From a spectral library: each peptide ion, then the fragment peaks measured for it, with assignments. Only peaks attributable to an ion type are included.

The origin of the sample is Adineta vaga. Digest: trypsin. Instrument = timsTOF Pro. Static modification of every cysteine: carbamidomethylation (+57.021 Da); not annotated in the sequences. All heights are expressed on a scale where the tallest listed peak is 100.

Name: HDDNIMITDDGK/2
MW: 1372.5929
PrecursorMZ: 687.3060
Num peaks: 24
319.163 2 y3
350.109 1 b3-H2O
368.121 2 b3
434.191 1 y4
454.168 1 a4
458.189 1 internal-DDNI
482.162 2 b4
535.237 8 y5
567.250 4 a5
595.249 9 b5
648.323 5 y6
678.305 9 precursor-H2O 2+
726.288 8 b6
761.357 1 y7-H2O
779.364 4 y7
811.382 2 a7
839.373 6 b7
940.414 2 b8
1006.489 3 y9
1055.450 1 b9
1121.517 1 y10
1170.468 4 b10
1236.540 2 y11
1373.604 100 precursor
Est. probability: 0.99